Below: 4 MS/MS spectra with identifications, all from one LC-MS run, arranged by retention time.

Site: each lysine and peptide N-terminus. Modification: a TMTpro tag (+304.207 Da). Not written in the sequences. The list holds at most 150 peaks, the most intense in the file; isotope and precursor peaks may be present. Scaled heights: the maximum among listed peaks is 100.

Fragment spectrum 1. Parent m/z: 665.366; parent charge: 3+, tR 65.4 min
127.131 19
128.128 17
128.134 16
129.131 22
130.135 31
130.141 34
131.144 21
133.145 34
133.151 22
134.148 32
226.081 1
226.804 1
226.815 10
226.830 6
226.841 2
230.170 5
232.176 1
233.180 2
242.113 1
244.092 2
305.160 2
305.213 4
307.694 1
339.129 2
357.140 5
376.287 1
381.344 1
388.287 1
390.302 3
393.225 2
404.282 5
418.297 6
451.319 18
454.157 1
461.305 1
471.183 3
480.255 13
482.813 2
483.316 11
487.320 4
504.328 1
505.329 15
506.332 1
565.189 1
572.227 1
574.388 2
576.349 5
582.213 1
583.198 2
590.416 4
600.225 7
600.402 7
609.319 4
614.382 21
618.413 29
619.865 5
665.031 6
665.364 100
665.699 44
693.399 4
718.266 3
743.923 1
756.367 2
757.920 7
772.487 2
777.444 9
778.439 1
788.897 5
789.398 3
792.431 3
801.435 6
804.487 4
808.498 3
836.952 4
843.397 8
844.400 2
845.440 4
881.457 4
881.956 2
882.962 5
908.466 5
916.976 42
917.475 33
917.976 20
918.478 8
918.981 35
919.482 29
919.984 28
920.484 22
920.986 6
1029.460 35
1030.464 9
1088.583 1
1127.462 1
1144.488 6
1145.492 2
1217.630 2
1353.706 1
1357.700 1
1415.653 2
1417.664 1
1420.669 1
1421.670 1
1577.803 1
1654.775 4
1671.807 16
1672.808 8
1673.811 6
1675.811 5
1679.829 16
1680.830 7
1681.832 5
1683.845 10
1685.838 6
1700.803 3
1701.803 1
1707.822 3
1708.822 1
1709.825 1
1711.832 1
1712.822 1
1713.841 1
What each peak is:
  127.13 reporter ion
  128.13 reporter ion
  128.13 reporter ion
  129.13 reporter ion
  130.14 reporter ion
  130.14 reporter ion
  131.14 reporter ion
  133.15 reporter ion
  133.15 reporter ion
  134.15 reporter ion
  305.16 y2-NH3
  305.21 whole tag
  390.30 a1
  393.23 y3
  418.30 b1
  480.26 y4
  483.32 b3^2
  576.35 b5^2
  619.87 b6^2
  665.36 precursor^3
  665.70 precursor^3 iso1
  693.40 b7^2
  756.37 y6
  757.92 b8^2
  788.90 y11^2
  789.40 y11^2 iso1
  792.43 b9-H2O^2
  801.44 b9^2
  836.95 b10^2
  843.40 y7
  844.40 y7 iso1
  1029.46 y9
  1030.46 y9 iso1
  1127.46 y10-NH3
  1144.49 y10
  1145.49 y10 iso1
Best hit: IKDGESFESAFR (confidence 0.99)
Calculated mass: 1993.0766 Da
Bonds covered: 9 of 11
From protein: Small ribosomal subunit protein bS21 (rpsU, Q6MR60)
Location: 6-17
Taxon: Bdellovibrio bacteriovorus
Order not shown by the fragments: G4-E5, F11-R12

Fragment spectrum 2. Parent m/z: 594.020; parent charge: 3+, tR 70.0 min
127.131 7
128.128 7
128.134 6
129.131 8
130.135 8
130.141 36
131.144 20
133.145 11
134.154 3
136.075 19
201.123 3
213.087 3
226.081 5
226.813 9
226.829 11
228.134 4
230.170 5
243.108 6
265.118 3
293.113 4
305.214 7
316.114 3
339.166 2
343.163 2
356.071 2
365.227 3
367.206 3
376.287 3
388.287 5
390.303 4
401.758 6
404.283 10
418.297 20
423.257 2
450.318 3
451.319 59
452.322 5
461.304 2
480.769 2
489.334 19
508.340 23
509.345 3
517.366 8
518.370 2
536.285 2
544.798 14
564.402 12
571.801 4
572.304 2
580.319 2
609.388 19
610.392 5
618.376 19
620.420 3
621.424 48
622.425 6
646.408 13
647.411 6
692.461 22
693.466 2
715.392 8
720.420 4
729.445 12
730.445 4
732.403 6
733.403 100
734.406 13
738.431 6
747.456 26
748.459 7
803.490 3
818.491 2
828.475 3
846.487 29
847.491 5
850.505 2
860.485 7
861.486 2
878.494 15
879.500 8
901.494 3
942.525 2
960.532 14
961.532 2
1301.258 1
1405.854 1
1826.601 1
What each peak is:
  127.13 reporter ion
  128.13 reporter ion
  128.13 reporter ion
  129.13 reporter ion
  130.14 reporter ion
  130.14 reporter ion
  131.14 reporter ion
  133.15 reporter ion
  134.15 reporter ion
  228.13 internal-LN
  243.11 internal-NQ
  305.21 whole tag
  316.11 internal-AED
  343.16 internal-DLN
  390.30 a1
  418.30 b1
  451.32 y1
  452.32 y1 iso1
  489.33 b2
  564.40 y2
  618.38 b3
  621.42 y3
  622.43 y3 iso1
  692.46 y4
  693.47 y4 iso1
  715.39 b4-H2O
  733.40 b4
  734.41 b4 iso1
  803.49 y5-NH3
  818.49 a5
  828.48 b5-H2O
  846.49 b5
  847.49 b5 iso1
  942.53 b6-H2O
  960.53 b6
  961.53 b6 iso1
Best hit: LAEDLNQAGLK (confidence 0.99)
Calculated mass: 1779.0387 Da
Bonds covered: 10 of 10
From protein: Gliding motility protein (B9G79_07330, A0A1Z3N7G1)
Location: 204-214
Taxon: Bdellovibrio bacteriovorus
Order not shown by the fragments: none
Likely co-fragmented peptide: VIETMYETGK (3+), giving y2 508.34, b2 517.37, y3 609.39, b3 646.41, y4 738.43, b4 747.46, b5 878.49, y5 901.49

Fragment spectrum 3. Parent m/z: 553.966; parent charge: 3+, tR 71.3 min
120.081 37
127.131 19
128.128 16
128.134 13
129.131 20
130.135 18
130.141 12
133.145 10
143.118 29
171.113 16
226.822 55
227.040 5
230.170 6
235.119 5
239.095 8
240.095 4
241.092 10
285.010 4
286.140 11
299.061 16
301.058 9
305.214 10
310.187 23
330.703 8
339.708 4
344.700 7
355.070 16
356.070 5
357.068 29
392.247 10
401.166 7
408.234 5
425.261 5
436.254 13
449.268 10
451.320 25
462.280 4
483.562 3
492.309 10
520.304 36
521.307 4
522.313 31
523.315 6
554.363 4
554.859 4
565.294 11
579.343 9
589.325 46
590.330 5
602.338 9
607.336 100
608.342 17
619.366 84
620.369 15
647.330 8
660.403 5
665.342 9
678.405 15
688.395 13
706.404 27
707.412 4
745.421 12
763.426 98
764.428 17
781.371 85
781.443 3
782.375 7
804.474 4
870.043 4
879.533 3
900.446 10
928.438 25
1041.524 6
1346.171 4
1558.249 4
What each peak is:
  120.08 imm. F
  127.13 reporter ion
  128.13 reporter ion
  128.13 reporter ion
  129.13 reporter ion
  130.14 reporter ion
  130.14 reporter ion
  133.15 reporter ion
  305.21 whole tag
  310.19 y5^2
  408.23 y3-NH3
  425.26 y3
  436.25 b1
  522.31 y4
  523.32 y4 iso1
  565.29 b2
  602.34 y5-NH3
  619.37 y5
  620.37 y5 iso1
  781.37 b4
  782.38 b4 iso1
  900.45 a5
  928.44 b5
  1041.52 b6
Best hit: METDFLPPHLR (confidence 0.99)
Calculated mass: 1658.8775 Da
Bonds covered: 7 of 10
From protein: Biopterin-dependent aromatic amino acid hydroxylase family profile domain-containing protein (Bd3537, Q6MHK4)
Location: 1-11
Taxon: Bdellovibrio bacteriovorus
Order not shown by the fragments: T3-D4, H9-R11

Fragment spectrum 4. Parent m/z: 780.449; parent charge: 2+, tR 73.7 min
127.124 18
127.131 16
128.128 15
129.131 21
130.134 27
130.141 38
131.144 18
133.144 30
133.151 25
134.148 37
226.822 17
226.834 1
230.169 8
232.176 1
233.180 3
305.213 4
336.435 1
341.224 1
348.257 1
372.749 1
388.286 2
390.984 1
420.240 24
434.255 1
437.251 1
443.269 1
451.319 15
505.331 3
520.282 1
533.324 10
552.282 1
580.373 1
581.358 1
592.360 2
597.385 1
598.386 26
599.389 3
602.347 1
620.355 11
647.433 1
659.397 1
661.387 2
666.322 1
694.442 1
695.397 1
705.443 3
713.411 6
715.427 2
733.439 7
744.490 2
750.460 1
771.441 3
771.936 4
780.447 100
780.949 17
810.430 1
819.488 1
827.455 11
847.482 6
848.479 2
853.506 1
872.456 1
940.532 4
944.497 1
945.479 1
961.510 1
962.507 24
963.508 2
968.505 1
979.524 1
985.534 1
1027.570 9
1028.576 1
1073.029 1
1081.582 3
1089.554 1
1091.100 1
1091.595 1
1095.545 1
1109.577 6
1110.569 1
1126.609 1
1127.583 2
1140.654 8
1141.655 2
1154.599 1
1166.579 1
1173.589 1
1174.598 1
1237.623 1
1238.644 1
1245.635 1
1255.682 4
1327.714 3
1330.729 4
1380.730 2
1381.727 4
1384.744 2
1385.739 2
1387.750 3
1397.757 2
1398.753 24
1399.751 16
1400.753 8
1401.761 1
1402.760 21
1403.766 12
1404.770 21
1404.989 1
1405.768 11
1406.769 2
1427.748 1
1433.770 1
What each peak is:
  127.12 reporter ion
  127.13 reporter ion
  128.13 reporter ion
  129.13 reporter ion
  130.13 reporter ion
  130.14 reporter ion
  131.14 reporter ion
  133.14 reporter ion
  133.15 reporter ion
  134.15 reporter ion
  305.21 whole tag
  420.24 b1
  451.32 y1
  505.33 a2
  533.32 b2
  580.37 y2-H2O
  581.36 y2-NH3
  592.36 a3
  598.39 y2
  599.39 y2 iso1
  602.35 b3-H2O
  620.36 b3
  695.40 y3-H2O
  705.44 a4
  713.41 y3
  715.43 b4-H2O
  733.44 b4
  771.44 precursor-H2O^2
  771.94 precursor-NH3^2
  780.45 precursor^2
  780.95 precursor^2 iso1
  810.43 y4-NH3
  819.49 a5
  827.46 y4
  847.48 b5
  848.48 b5 iso1
  940.53 y5
  944.50 b6-H2O
  945.48 b6-NH3
  962.51 b6
  963.51 b6 iso1
  1027.57 y6
  1028.58 y6 iso1
  1081.58 a7
  1109.58 b7
  1140.65 y7
  1141.66 y7 iso1
Best hit: DISLNDFK (confidence 0.99)
Calculated mass: 1558.8852 Da
Bonds covered: 7 of 7
From protein: Thioredoxin peroxidase (Bd3525, Q6MHL7)
Location: 24-31
Taxon: Bdellovibrio bacteriovorus
Order not shown by the fragments: none

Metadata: The sample is from Bdellovibrio bacteriovorus HD100. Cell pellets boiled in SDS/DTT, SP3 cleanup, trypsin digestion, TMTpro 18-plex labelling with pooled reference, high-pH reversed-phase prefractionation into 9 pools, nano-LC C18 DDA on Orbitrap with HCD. Conditions of this sample: strain: HD100 and K-12 MG1655; material: cell pellet; genotype: wild type; medium: Ca/HEPES buffer. The proteins were cleaved with trypsin. The instrument was Orbitrap Fusion Lumos.